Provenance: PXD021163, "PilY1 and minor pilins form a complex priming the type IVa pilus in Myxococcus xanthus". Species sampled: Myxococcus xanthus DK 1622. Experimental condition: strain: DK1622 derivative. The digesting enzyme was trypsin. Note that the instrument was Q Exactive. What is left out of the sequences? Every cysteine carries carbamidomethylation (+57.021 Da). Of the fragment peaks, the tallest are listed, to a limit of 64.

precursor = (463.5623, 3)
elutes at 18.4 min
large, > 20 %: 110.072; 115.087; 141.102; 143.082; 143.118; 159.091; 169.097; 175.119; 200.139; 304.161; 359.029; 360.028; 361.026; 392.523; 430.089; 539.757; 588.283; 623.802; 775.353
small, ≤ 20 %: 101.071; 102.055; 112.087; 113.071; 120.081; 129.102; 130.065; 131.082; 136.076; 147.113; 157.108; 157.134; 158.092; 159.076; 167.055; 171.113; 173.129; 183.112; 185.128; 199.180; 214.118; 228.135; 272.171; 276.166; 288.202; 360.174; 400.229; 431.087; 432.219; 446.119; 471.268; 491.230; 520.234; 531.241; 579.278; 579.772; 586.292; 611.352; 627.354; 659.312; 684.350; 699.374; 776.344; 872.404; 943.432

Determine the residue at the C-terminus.
Arginine, i.e. R.

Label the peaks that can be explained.
175.119  y1
304.161  y2
491.230  y7^2
539.757  y8^2
588.283  y9^2
392.523  y9^3
623.802  y10^2
143.082  b2
214.118  b3
157.108  y1-18
158.092  y1-17
531.241  y8-17^2
579.278  y9-18^2
579.772  y9-17^2
115.087  a2
141.102  int. AP-28
169.097  int. AP
775.353  int. PGWYRD
102.055  E immonium
112.087  R-17 immonium
136.076  Y immonium
159.091  W immonium

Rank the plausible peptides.
AAAPPGWYRDER, 99%